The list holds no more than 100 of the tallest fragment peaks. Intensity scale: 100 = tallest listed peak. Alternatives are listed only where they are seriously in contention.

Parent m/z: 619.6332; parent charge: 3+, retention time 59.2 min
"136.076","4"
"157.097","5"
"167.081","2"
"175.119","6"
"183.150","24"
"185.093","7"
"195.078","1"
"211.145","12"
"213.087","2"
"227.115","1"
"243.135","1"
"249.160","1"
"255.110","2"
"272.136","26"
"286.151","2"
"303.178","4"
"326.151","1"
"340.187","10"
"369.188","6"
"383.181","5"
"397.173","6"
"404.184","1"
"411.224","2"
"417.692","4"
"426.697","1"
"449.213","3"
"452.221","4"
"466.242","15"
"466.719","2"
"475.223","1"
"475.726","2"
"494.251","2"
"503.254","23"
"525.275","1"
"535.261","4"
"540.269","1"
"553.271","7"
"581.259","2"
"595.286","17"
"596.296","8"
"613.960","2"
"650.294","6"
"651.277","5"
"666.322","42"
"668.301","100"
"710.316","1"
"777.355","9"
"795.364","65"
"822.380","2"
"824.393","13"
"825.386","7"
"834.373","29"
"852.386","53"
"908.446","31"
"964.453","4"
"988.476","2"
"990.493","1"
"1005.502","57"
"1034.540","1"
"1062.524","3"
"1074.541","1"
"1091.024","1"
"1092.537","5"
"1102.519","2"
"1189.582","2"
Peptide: RDPPSDPSPLEAEYQR [high]
Modified residues: none
Formula: C79H121N23O29
Monoisotopic mass: 1855.8701 Da
Precursor error: +4.2 ppm
Explained intensity: 94%
Bonds covered: 13 of 15
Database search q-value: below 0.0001
Protein's organism: Mus musculus
Annotated peaks: immonium Y (136.076), internal PS-28 (157.097), internal PS-18 (167.081), y1 (175.119), internal PL-28 (183.150), internal PS (185.093), internal PL (211.145), internal DP (213.087), internal LE (243.135), b2-17 (255.110), b2 (272.136), y2-17 (286.151), y2 (303.178), internal PLE (340.187), b3 (369.188), b7(2+) (383.181), internal DPPS (397.173), internal PLEA (411.224), b8-18(2+) (417.692), b8(2+) (426.697), b4-17 (449.213), b4 (466.242), b9(2+) (475.223), y8-18(2+) (494.251), y8(2+) (503.254), b5-18 (535.261), internal PLEAE (540.269), b5 (553.271), internal PPSDPS (581.259), y4 (595.286), p-17(3+) (613.960), b6-18 (650.294), b6-17 (651.277), y5 (666.322), b6 (668.301), y6-18 (777.355), y6 (795.364), a8 (824.393), b8-18 (834.373), b8 (852.386), y7 (908.446), y8-17 (988.476), y8 (1005.502), b10 (1062.524), y9 (1092.537), y10 (1189.582)

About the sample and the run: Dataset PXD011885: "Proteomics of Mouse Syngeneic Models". Sample origin: Mus musculus. Recorded for this sample: strain: A20; tumor type: B cell lymphoma; extract: membrane-enriched fraction. Digestion protease: trypsin. Data were collected with HCD fragmentation on Q Exactive.